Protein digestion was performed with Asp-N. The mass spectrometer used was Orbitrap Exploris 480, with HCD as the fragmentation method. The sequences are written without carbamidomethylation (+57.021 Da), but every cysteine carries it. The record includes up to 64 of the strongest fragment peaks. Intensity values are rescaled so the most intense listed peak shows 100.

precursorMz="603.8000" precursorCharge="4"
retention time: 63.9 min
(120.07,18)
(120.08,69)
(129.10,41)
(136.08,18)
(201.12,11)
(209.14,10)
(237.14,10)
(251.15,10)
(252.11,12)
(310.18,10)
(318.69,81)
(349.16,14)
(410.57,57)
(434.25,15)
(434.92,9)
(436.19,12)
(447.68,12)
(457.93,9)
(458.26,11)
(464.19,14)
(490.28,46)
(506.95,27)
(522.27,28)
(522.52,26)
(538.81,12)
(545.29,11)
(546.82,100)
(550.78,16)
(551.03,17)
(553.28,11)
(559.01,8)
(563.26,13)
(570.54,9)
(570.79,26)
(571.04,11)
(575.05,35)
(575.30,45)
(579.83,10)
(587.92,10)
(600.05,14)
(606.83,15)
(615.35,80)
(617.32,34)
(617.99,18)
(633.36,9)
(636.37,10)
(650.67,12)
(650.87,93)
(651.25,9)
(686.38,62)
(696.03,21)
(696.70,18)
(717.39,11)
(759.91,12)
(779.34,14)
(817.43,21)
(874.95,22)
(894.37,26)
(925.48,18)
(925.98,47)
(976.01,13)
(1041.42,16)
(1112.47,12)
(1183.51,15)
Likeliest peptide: DPNHVTDDFAAHLTLEHRAPR [firm]
Elemental formula: C104H158N34O33 | Precursor error: -0.9 ppm | Bond coverage: 14 of 20 | Precursor neutral mass: 2411.171 Da
Fragment assignments: 120.08 (imm. F), 201.12 (VT internal), 209.14 (HV-28 internal), 237.14 (HV internal), 251.15 (HL internal), 252.11 (NH internal), 310.18 (y5-17(2+)), 318.69 (y5(2+)), 349.16 (PNH internal), 410.57 (y10(3+)), 434.25 (y11(3+)), 436.19 (a4), 447.68 (b8(2+)), 457.93 (y12(3+)), 458.26 (y12(3+) M+1), 464.19 (b4), 490.28 (y8(2+)), 506.95 (y13(3+)), 522.27 (y18(4+)), 522.52 (y18(4+) M+1), 545.29 (y14(3+)), 546.82 (y9(2+)), 550.78 (y19(4+)), 551.03 (y19(4+) M+1), 563.26 (b5), 575.05 (y20(4+)), 575.30 (y20(4+) M+1), 606.83 (y10-17(2+)), 615.35 (y10(2+)), 617.32 (y16(3+)), 636.37 (y5), 650.87 (y11(2+)), 686.38 (y12(2+)), 696.03 (y18(3+)), 759.91 (y13(2+)), 779.34 (b7), 817.43 (y14(2+)), 874.95 (y15(2+)), 894.37 (b8), 925.48 (y16(2+)), 1041.42 (b9), 1112.47 (b10), 1183.51 (b11)